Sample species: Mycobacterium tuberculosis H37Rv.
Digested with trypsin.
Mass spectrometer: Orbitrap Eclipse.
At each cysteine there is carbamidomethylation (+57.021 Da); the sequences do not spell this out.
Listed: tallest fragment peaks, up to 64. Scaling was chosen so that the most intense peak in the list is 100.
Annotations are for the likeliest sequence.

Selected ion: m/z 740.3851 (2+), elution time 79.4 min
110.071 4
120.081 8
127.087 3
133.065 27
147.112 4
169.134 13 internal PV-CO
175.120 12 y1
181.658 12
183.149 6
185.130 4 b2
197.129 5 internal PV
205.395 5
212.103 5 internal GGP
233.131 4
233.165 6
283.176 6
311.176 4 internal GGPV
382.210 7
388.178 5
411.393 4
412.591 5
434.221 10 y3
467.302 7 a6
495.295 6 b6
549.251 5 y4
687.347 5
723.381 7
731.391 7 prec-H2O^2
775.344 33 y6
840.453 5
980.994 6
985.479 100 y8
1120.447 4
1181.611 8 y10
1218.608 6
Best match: ALGGPVPIPEDVCR
Reliability: 0.99
Chemical formula: C64H106N18O20S; Calculated monoisotopic mass: 1478.7551 Da; Error: +0.3 ppm; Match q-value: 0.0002; From protein: Possible L-fuculose phosphate aldolase FucA (L-fuculose-1-phosphate aldolase) (fucA, P95075); Protein positions: 191-204; Protein's organism: Mycobacterium tuberculosis; Order not fixed by the main ion series: A1-L2, P5-V6, P7-I8, P9-E10, V12-C13